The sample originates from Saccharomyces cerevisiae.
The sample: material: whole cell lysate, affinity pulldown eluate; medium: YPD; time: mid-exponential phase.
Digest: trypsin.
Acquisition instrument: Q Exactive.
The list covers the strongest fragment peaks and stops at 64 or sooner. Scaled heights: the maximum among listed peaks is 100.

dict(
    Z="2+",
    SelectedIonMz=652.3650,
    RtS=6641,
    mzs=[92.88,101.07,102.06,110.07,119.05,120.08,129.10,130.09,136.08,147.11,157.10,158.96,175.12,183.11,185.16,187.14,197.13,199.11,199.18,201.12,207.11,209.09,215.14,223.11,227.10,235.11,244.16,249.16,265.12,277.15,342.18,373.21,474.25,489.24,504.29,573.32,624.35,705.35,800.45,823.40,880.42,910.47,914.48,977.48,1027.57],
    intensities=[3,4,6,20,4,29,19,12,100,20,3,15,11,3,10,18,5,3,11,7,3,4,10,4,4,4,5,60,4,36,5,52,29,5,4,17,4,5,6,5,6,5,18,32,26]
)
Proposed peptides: {"YLLNNIVTPEK": 0.99}
Mods: none
Molecular formula: C60H98N14O18
Theoretical neutral mass: 1302.7184 Da
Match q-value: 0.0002
Protein: Midasin (MDN1, Q12019)
Position in protein: 2139-2149
Organism: Saccharomyces cerevisiae
Order not fixed by the main ion series: Y1-L2, N5-I6, P9-E10
Interpreted peaks:
mz,ion
136.08,Y immonium
249.16,a2
373.21,y3
277.15,b2
474.25,y4
1027.57,y9
147.11,y1
129.10,y1-H2O
914.48,y8
573.32,y5
130.09,y1-NH3
201.12,int VT
102.06,E immonium
800.45,y7
342.18,int LNN
227.10,int PE
504.29,b4
209.09,int PE-H2O
199.11,int TP
183.11,int VT-H2O